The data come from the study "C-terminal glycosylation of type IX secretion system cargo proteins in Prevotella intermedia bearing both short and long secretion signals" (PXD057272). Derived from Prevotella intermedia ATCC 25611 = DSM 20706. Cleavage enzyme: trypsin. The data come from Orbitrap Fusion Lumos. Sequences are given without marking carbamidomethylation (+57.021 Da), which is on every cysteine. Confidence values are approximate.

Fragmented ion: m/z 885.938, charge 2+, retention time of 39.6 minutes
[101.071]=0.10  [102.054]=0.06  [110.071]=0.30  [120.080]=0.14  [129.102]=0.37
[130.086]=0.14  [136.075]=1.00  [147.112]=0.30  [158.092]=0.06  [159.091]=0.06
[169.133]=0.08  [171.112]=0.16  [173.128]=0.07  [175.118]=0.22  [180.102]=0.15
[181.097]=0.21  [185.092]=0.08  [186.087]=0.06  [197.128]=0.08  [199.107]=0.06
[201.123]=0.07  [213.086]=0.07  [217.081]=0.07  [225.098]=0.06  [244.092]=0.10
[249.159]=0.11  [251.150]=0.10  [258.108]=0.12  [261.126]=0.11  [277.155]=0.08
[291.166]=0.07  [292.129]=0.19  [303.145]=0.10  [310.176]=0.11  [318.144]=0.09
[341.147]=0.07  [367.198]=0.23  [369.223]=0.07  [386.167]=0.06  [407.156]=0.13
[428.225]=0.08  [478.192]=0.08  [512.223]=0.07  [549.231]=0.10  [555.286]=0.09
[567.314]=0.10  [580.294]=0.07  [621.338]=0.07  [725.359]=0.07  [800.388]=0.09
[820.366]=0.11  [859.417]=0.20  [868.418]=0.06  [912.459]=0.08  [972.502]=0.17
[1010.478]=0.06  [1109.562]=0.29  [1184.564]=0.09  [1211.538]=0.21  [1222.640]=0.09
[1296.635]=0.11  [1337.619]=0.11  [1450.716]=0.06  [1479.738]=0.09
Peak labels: 101.071 immonium Q, 102.054 immonium E, 110.071 immonium H, 129.102 y1-H2O, 130.086 y1-NH3, 136.075 immonium Y, 147.112 y1, 171.112 IG internal, 173.128 SI-CO internal, 201.123 SI internal, 217.081 ES internal, 244.092 QD internal, 249.159 LY-CO internal, 251.150 IH internal, 258.108 DAA internal, 277.155 LY internal, 292.129 b2, 310.176 y2, 367.198 y3, 386.167 QDAA internal, 407.156 b3, 478.192 b4, 549.231 b5, 555.286 y9++, 567.314 y5, 859.417 y7, 912.459 b8, 972.502 y8, 1109.562 y9, 1222.640 y10, 1479.738 y13
Rank 1: YQDAAIHLYESIGYK
Confidence: 0.99
Chemical formula: C82H119N19O25
Matched intensity: 62%
Cleavages seen: 11 of 14
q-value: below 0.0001
Source protein: Small ribosomal subunit biogenesis GTPase RsgA (rsgA, A0A2D3LJH9)
Location: 138-152
Protein's organism: Prevotella intermedia
Observed mass: 1769.861 Da
Order not shown by the fragments: Y1-Q2, Y9-E10, S11-I12